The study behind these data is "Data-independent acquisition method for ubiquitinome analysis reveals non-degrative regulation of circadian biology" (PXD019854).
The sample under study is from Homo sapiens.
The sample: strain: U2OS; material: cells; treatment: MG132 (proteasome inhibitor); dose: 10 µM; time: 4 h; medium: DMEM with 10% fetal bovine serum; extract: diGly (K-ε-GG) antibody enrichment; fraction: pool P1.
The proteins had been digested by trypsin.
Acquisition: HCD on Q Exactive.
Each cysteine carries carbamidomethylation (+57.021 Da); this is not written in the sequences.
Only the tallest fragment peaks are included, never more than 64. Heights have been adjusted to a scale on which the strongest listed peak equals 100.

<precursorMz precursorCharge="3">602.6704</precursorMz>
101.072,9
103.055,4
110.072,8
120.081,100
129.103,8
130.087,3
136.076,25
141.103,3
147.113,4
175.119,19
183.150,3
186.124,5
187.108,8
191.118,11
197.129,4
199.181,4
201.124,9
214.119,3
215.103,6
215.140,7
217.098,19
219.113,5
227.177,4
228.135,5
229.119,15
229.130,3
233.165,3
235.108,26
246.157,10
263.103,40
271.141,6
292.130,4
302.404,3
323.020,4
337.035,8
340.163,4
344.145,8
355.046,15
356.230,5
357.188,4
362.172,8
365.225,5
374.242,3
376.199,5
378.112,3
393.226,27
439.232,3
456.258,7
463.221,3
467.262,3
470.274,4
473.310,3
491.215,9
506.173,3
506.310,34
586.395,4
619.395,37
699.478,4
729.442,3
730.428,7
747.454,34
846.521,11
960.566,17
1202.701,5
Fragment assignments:
mz,ion
175.119,y1 +R
246.157,y2 +A
393.226,y3 +F
506.310,y4 +L
619.395,y5 +L
747.454,y6 +Q
846.521,y7 +V
960.566,y8 +N
1202.701,y9 +K[GG]
263.103,b2 +FD
362.172,b3 +V
491.215,b4 +E
229.130,y2-NH3
376.199,y3-NH3
730.428,y6-NH3
235.108,a2
463.221,a4
186.124,int. NV-CO
187.108,int. DV-CO
191.118,int. FA-CO
199.181,int. LL-CO
201.124,int. VE-CO
214.119,int. NV
215.103,int. DV
219.113,int. FA
227.177,int. LL
228.135,int. VQ
229.119,int. VE
344.145,int. DVE
356.230,int. IK[GG]
357.188,int. K[GG]N
374.242,int. LLF
456.258,int. K[GG]NV
470.274,int. IK[GG]N
101.072,imm Q
120.081,imm F
Rank 1: FDVEIK[GG]NVQLLFAR - very strong, 99%
Share of listed intensity explained: 75%; Backbone bonds with an ion: 12 of 13; Source protein: Intermembrane lipid transfer protein VPS13C (VPS13C, Q709C8); Protein positions: 749-762; Species: Homo sapiens; Precursor neutral mass: 1804.989 Da; Residues whose order the peaks leave open: F1-D2